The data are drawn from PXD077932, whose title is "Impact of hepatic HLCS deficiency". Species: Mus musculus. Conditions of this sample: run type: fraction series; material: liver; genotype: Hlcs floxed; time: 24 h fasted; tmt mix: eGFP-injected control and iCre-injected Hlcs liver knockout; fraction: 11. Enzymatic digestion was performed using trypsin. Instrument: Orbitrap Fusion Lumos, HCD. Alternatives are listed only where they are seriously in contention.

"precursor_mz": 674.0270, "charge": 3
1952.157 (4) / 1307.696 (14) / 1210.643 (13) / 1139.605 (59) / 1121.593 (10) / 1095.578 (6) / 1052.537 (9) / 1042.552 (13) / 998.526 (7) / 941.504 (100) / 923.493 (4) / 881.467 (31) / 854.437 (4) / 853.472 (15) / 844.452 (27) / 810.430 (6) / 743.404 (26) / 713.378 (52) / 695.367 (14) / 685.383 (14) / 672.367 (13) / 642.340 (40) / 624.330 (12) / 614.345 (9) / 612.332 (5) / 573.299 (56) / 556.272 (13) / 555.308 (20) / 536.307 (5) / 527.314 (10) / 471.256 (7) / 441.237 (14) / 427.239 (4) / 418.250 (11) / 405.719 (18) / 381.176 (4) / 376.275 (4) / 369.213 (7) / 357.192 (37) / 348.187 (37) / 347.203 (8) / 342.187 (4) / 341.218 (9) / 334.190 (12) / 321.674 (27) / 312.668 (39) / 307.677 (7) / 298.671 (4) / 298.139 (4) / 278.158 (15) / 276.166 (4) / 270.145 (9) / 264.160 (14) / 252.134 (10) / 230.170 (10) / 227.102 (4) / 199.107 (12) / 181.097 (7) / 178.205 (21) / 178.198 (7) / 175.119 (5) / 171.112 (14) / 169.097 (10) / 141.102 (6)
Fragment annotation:
internal AP-CO 141.10
internal AP 169.10
internal AV 171.11
y1 175.12
internal PT-H2O 181.10
internal PT 199.11
internal PE 227.10
tag ion 230.17
internal APT-H2O 252.13
internal APT 270.15
y2 276.17
b3^2 278.16
internal PEA 298.14
b4-H2O^2 312.67
b4^2 321.67
y3 347.20
b5-H2O^2 348.19
b5^2 357.19
internal PTAV 369.21
b6^2 405.72
b2 418.25
b7^2 441.24
y9^2 471.26
a3 527.31
b3 555.31
y5-NH3 556.27
y5 573.30
a4 614.35
b4-H2O 624.33
b4 642.34
y6 672.37
a5 685.38
b5-H2O 695.37
b5 713.38
y7 743.40
b6 810.43
y8 844.45
a7 853.47
b7 881.47
y9 941.50
y10 1042.55
y11-H2O 1121.59
y11 1139.61
y12 1210.64
y13 1307.70
Candidates, best first:
1. [TMT6plex]-STHSAPAPTPTAVPEATR 99%
PTMs: a TMT 6/10/11-plex tag on the N-terminus; Formula: C84[13C]4H143N24[15N]O29; Error: +0.2 ppm; Matched intensity: 87%; Cleavages seen: 15 of 17; Source protein: Double-stranded RNA-specific adenosine deaminase (Adar, Q99MU3); Protein positions: 321-338; Taxon: Mus musculus; Observed mass: 2019.059 Da; Order not fixed by the main ion series: S1-T2, P14-E15